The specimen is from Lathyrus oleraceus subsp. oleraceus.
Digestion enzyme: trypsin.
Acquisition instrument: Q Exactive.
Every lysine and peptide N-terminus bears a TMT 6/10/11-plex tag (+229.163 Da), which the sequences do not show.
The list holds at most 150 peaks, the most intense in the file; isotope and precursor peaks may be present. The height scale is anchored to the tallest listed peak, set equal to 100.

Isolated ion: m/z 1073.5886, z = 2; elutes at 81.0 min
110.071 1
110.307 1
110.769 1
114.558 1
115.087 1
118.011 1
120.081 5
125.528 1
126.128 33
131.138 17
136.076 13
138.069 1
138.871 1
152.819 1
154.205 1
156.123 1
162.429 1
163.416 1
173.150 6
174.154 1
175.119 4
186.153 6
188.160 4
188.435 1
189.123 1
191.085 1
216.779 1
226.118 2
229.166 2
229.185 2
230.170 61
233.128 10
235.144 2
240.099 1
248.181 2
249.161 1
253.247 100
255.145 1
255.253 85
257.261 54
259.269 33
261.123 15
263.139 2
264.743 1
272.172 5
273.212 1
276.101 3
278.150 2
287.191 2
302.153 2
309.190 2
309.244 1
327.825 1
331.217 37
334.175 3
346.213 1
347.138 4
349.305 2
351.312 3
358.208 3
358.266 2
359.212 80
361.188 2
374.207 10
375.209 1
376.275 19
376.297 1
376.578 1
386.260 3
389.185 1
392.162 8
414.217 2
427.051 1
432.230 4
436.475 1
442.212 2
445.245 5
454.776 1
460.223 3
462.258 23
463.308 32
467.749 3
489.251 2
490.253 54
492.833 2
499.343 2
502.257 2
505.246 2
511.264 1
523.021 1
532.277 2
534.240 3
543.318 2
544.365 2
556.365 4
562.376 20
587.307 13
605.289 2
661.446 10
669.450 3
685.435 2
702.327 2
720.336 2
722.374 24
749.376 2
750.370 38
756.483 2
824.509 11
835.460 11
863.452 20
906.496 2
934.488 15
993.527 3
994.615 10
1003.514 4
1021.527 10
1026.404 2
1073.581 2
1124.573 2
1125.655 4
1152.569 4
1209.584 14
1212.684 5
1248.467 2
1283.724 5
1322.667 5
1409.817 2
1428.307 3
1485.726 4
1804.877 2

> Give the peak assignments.
376.275 y1 +K, 463.308 y2 +S, 562.376 y3 +V, 661.446 y4 +V, 824.509 y5 +Y, 994.615 y7 +GI, 1125.655 y8 +M, 1212.684 y9 +S, 1283.724 y10 +A, 359.212 b1 +E, 490.253 b2 +M, 587.307 b3 +P, 750.370 b4 +Y, 863.452 b5 +I, 934.488 b6 +A, 1021.527 b7 +S, 1152.569 b8 +M, 1209.584 b9 +G, 1322.667 b10 +I, 1485.726 b11 +Y, 358.266 y1-H2O, 544.365 y3-H2O, 1003.514 b7-H2O, 331.217 a1, 462.258 a2, 722.374 a4, 835.460 a5, 906.496 a6, 993.527 a7, 1124.573 a8, 1073.581 p++, 233.128 int PY-CO, 235.144 int YV-CO, 261.123 int PY, 263.139 int YV, 276.101 int SMG, 302.153 int MGI, 334.175 int GIY, 347.138 int ASMG, 374.207 int PYI, 389.185 int SMGI, 392.162 int MPY, 445.245 int PYIA, 505.246 int MPYI, 532.277 int PYIAS, 136.076 imm Y, 230.170 intact tag, 126.128 tag reporter, 131.138 tag reporter, 375.209 int PYI iso1

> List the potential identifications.
EMPYIASMGIYVVSK (99%)

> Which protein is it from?
Glucose-1-phosphate adenylyltransferase (KIW84_053106, A0A9D5AFT4, Pisum sativum), residues 288 to 302; number of other genes with the same peptide: 1.

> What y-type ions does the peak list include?
y1, y2, y3, y4, y5, y7, y8, y9 and y10.

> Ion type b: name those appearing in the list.
b1, b2, b3, b4, b5, b6, b7, b8, b9, b10 and b11.